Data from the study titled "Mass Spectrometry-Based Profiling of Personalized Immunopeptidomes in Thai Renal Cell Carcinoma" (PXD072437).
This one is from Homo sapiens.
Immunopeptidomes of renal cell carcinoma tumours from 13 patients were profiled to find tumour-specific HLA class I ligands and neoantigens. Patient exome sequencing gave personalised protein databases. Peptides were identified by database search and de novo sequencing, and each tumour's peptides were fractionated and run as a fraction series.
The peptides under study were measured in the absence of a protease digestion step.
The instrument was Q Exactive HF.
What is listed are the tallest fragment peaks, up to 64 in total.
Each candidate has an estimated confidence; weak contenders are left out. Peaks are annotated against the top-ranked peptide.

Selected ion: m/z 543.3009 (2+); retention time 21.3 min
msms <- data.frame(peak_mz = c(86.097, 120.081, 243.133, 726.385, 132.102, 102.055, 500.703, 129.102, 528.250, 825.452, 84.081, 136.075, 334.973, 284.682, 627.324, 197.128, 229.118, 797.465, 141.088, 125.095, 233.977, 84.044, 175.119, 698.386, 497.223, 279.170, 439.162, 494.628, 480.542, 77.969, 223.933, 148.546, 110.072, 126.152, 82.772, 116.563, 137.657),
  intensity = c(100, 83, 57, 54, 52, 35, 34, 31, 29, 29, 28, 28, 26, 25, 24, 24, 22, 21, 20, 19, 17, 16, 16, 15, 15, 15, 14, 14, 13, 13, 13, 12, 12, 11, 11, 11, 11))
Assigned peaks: y1 +L (132.102), b4 (528.250), b5 +V (627.324), b6 +V (726.385), b7 +V (825.452), y2-H2O (243.133), a6 (698.386), a7 (797.465), imm. E-H2O (84.044), imm. L/I (86.097), imm. E (102.055)
Assignment: QRNEVVVEL
Posterior probability: 90%
Calculated mass: 1084.5877 Da
Error: -0.4 ppm
Intensity explained: 45%
Backbone bonds with an ion: 5 of 8
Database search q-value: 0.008
From protein: Importin subunit alpha-3 (KPNA4, O00629)
Organism: Homo sapiens
Observed mass: 1084.587 Da
Residues the ladder does not order: Q1-E4